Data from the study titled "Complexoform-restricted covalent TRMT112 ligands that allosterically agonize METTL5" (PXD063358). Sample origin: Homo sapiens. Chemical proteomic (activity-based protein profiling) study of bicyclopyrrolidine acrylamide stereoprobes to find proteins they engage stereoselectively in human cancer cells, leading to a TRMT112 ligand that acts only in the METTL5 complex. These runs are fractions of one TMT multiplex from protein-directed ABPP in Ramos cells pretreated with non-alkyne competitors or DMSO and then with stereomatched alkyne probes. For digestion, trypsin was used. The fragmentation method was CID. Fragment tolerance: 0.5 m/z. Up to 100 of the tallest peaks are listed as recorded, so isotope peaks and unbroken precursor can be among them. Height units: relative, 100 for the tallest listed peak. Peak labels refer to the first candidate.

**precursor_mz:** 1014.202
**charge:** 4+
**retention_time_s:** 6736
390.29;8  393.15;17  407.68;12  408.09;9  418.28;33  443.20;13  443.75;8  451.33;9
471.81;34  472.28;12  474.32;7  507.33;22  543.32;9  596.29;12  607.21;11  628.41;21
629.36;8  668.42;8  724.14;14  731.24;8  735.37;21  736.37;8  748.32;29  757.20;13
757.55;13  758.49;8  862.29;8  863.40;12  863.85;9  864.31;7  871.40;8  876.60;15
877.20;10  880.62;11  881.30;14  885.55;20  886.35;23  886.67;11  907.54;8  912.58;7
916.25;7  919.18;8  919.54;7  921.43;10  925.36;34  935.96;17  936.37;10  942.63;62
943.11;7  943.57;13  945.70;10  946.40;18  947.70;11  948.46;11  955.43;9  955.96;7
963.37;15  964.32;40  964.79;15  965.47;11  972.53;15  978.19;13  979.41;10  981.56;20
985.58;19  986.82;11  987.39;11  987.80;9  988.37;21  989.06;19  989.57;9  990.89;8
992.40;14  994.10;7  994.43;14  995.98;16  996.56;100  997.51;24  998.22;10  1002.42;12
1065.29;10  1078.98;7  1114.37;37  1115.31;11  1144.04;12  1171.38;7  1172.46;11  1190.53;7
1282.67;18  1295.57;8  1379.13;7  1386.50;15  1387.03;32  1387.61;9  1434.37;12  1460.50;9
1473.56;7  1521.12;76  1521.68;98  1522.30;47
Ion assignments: 390.29: a1; 393.15: y3; 418.28: b1; 471.81: b7++; 474.32: y4-H2O; 607.21: y5; 628.41: b3; 629.36: b3 iso1; 735.37: y6; 736.37: y6 iso1; 757.55: b4; 863.40: y7; 885.55: b6; 935.96: y15++; 942.63: b7; 964.32: y16++; 985.58: a8; 992.40: y8-H2O; 1282.67: b11; 1387.03: y23++; 1521.12: y26++
Putative peptide: [+304.2071]-LPIEGAGAPGDPM[+15.9949]DQEDLGPC[+57.0215]SEEEEFQQDVM[+15.9949]AR, 90%
PTMs: a TMTpro tag on the N-terminus, oxidation on M13, carbamidomethylation on C21 and oxidation on M32
Calculated monoisotopic mass: 4052.7886 Da
Bond coverage: 13 of 33
From protein: DNA polymerase subunit gamma-1 (POLG, P54098)
Position in protein: 513-546
Protein's organism: Homo sapiens